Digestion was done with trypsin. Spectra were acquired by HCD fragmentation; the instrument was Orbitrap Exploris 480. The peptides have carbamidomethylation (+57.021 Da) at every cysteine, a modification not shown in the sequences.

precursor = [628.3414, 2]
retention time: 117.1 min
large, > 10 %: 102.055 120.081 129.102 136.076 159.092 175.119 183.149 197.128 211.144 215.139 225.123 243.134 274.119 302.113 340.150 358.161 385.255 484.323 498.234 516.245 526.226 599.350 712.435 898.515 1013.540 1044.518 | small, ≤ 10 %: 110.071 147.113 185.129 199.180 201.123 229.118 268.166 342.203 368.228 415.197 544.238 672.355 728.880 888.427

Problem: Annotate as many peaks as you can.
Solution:
599.350 → y5
215.139 → a2
712.435 → y6
1013.540 → y8
484.323 → y4
159.092 → imm(W)
385.255 → y3
898.515 → y7
197.128 → VP internal
183.149 → PL-28 internal
225.123 → b2-18
302.113 → DW internal
340.150 → b3-18
358.161 → b3
243.134 → b2
526.226 → b4-18
175.119 → y1
274.119 → DW-28 internal
211.144 → PL internal
102.055 → a1
516.245 → a4
544.238 → b4
201.123 → ID-28 internal
368.228 → y3-17
415.197 → IDW internal
229.118 → ID internal

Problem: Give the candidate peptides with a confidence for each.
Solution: {"EIDWIDVPLR": "99%"}

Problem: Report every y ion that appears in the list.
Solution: y1, y3, y4, y5, y6, y7 and y8.